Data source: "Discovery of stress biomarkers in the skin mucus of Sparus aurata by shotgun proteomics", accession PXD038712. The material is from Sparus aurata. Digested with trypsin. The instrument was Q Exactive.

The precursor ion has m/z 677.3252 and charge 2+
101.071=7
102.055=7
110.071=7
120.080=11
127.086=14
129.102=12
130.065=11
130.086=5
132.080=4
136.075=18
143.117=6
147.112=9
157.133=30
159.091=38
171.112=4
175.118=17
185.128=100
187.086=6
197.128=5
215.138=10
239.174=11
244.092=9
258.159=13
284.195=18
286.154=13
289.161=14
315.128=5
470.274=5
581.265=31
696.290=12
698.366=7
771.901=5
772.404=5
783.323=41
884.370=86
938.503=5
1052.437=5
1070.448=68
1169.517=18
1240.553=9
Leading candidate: IAVWTSDYENR (0.99)
Formula: C60H88N16O20
Error: -0.2 ppm
Matched intensity: 80%
Bonds covered: 9 of 10
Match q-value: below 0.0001
Source protein: Eukaryotic translation initiation factor 4eb (EIF4E, A0A671WNF3)
Position in protein: 165-175
Species: Sparus aurata
Observed mass: 1352.636 Da
Order not fixed by the main ion series: Y8-E9
Annotated peaks: 102.055 Imm-E, 136.075 Imm-Y, 143.117 internal AV-CO, 157.133 a2, 159.091 Imm-W, 171.112 internal AV, 175.118 y1, 185.128 b2, 244.092 internal EN, 258.159 internal VW-CO, 284.195 b3, 286.154 internal VW, 289.161 y2, 470.274 b4, 581.265 y4, 696.290 y5, 783.323 y6, 884.370 y7, 1052.437 y8-H2O, 1070.448 y8, 1169.517 y9, 1240.553 y10